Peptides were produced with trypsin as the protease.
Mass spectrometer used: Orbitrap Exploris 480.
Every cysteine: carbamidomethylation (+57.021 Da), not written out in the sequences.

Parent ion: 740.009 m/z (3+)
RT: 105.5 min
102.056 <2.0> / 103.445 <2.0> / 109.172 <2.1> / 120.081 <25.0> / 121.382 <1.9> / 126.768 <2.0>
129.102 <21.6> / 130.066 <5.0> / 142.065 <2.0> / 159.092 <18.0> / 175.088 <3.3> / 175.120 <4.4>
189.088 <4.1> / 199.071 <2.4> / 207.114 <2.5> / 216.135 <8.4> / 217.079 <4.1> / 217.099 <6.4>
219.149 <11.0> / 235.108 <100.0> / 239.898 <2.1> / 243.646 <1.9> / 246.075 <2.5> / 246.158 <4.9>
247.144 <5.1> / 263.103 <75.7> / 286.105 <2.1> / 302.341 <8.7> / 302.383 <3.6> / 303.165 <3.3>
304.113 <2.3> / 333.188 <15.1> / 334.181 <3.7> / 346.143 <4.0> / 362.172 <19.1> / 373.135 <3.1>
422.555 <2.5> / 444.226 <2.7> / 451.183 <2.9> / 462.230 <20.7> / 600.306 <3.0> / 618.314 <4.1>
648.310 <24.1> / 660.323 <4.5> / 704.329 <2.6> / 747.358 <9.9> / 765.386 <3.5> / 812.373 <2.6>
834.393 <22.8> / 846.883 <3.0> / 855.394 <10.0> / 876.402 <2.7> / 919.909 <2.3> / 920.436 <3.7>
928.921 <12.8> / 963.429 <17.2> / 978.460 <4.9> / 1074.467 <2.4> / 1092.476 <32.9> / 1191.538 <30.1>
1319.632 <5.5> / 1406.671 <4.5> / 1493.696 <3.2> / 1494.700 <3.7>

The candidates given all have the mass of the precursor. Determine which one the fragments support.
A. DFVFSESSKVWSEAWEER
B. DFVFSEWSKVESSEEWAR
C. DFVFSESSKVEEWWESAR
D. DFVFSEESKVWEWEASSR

Candidate C, DFVFSESSKVEEWWESAR.

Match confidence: confident, 99%
Fragment annotation:
102.056 → imm. E
120.081 → imm. F
159.092 → imm. W
175.120 → y1
216.135 → SK internal
219.149 → FV-CO internal
235.108 → a2
246.158 → y2
247.144 → FV internal
263.103 → b2
286.105 → SES-H2O internal
303.165 → SSK internal
304.113 → SES internal
333.188 → y3
334.181 → a3
362.172 → b3
444.226 → y4-H2O
451.183 → FSES internal
462.230 → y4
648.310 → y5
660.323 → y10^2
747.358 → y12^2
834.393 → y6
846.883 → y14-NH3^2
855.394 → y14^2
919.909 → y15-H2O^2
928.921 → y15^2
963.429 → y7
978.460 → y16^2
1074.467 → y8-H2O
1092.476 → y8
1191.538 → y9
1319.632 → y10
1406.671 → y11
1493.696 → y12
1494.700 → y12 isotope